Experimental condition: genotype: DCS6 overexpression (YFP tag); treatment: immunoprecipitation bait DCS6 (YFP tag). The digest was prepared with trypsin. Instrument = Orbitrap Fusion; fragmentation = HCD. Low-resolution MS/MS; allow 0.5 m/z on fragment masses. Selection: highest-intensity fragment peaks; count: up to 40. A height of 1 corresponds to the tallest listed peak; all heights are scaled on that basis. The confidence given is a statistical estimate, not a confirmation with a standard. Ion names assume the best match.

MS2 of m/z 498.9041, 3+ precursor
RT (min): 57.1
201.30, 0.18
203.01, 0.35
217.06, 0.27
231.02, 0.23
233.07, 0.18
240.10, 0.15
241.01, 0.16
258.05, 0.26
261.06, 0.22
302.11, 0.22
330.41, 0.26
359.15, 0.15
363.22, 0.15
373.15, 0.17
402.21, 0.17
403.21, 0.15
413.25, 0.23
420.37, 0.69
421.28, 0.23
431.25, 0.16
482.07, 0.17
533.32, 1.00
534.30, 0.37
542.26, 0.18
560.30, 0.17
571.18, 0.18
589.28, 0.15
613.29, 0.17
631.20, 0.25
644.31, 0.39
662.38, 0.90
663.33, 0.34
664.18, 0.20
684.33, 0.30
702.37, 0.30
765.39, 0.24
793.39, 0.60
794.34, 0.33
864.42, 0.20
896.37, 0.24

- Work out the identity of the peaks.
  y5 533.32; y6 662.38; y4 420.37; y7 793.39; y6-H2O 644.31; y5+i 534.30; y6+i 663.33; y7+i 794.34; b7-H2O 684.33; b7 702.37; b2 217.06; y4+i 421.28; b4-H2O 413.25; a3 302.11; y8 864.42; b5-H2O 542.26; b9^2 482.07; y4-H2O 402.21; b6-H2O 613.29; b5 560.30; b4 431.25; y3 363.22

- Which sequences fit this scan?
  1. TDITEAAMELGSEK (99%)

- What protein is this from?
  Nucleoid-associated protein At2g24020, chloroplastic (STIC2, O82230), residues 127 to 140.